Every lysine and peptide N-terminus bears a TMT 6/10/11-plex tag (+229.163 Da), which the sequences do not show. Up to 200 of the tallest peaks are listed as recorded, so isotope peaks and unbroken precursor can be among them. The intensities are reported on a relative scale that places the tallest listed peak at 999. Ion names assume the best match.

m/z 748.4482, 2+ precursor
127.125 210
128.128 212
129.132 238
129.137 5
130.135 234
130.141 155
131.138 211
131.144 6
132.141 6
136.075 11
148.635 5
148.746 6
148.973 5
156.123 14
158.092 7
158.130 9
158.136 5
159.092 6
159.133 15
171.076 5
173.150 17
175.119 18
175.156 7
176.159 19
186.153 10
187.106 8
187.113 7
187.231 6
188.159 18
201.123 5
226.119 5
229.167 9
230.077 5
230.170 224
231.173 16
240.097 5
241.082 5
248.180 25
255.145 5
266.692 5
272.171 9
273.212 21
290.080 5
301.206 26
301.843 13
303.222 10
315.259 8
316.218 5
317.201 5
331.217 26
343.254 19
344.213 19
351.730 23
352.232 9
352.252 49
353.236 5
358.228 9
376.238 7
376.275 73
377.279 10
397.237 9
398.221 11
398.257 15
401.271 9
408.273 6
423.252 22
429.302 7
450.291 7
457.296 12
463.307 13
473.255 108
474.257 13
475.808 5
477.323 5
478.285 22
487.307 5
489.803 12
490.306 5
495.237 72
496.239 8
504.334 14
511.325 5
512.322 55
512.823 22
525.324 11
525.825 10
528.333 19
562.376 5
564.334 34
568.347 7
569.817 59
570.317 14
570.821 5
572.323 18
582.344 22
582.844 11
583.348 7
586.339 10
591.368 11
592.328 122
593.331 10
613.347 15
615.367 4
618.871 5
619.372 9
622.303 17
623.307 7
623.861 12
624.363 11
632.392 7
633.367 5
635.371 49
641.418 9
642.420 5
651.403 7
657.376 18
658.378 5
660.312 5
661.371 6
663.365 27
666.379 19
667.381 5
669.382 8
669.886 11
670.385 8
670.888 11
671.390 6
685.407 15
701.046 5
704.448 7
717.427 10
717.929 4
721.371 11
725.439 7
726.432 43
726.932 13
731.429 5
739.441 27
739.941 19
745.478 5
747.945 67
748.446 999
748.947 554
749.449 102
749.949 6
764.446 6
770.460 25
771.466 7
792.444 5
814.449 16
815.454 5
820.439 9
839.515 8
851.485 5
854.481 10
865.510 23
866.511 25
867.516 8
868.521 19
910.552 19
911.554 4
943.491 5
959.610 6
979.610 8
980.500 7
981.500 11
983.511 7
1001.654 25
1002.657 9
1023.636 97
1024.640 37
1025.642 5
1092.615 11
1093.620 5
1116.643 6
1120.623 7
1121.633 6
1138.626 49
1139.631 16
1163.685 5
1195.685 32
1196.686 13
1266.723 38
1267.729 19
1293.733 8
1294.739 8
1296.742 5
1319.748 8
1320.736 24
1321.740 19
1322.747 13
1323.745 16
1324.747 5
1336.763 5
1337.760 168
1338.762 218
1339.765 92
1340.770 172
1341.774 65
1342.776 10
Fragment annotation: no assignments
Best hit: unassigned
Measured neutral mass: 1494.882 Da

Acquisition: Organism: Haliotis discus hannai. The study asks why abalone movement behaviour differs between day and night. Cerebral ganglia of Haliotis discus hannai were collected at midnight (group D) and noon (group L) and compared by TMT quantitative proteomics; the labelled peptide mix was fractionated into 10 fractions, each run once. Sample conditions: run type: fraction series; material: cerebral ganglion; time of day: 00:00 (group D) and 12:00 (group L) mixed in TMT set. enzyme=trypsin. MS/MS on LTQ FT, fragmentation by HCD.